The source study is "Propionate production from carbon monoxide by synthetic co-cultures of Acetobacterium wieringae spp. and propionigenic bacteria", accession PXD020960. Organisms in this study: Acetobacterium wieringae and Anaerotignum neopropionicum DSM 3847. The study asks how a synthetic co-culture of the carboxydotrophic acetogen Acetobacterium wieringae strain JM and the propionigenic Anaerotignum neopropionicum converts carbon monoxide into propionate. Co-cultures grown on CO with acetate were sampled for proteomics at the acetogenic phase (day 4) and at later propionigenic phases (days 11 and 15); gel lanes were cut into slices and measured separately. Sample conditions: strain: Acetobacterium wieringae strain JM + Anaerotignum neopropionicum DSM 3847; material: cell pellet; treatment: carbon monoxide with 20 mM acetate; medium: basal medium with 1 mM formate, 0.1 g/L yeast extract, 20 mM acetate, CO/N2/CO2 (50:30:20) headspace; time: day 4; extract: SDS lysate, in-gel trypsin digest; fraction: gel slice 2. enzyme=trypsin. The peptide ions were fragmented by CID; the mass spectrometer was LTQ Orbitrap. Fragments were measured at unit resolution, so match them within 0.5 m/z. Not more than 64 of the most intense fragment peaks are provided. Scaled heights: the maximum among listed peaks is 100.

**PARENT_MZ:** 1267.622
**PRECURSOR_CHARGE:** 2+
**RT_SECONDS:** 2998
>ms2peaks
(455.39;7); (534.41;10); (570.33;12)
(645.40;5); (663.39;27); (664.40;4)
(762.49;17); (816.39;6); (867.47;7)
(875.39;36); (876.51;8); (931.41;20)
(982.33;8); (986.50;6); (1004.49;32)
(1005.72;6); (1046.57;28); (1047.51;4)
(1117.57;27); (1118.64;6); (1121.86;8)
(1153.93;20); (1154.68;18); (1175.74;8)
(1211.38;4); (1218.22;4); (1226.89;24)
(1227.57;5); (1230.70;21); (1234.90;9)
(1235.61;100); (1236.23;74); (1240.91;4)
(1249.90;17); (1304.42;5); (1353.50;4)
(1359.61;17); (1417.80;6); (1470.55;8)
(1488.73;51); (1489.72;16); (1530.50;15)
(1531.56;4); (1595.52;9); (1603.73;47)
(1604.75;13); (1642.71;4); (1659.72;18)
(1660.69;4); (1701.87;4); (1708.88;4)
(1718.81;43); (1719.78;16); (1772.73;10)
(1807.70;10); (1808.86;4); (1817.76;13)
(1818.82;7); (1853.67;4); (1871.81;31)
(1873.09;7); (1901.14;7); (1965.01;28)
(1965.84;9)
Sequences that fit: {"LNKVDM(+15.99)VDDEELLELVEMEVR": 0.99}
Molecular formula: C107H180N26O40S2
Share of listed intensity explained: 66%
Backbone bonds with an ion: 16 of 20
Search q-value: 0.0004
Measured neutral mass: 2533.229 Da
Cleavage: one end was not made by the enzyme
Stretches of unproven order: K3-V4, M18-R21
Matched peaks:
455.39  b4
534.41  y4
570.33  b5
645.40  y5-H2O
663.39  y5
664.40  y5 M+1
762.49  y6
816.39  b7
875.39  y7
876.51  y7 M+1
931.41  b8
986.50  y8-H2O
1004.49  y8
1046.57  b9
1047.51  b9 M+1
1117.57  y9
1118.64  y9 M+1
1153.93  y19²⁺
1175.74  b10
1211.38  y20²⁺
1230.70  y10
1304.42  b11
1359.61  y11
1417.80  b12
1488.73  y12
1489.72  y12 M+1
1530.50  b13
1531.56  b13 M+1
1603.73  y13
1604.75  y13 M+1
1642.71  b14-NH3
1659.72  b14
1660.69  b14 M+1
1701.87  y14-NH3
1718.81  y14
1719.78  y14 M+1
1772.73  b15
1817.76  y15
1818.82  y15 M+1
1871.81  b16
1965.01  y16
1965.84  y16 M+1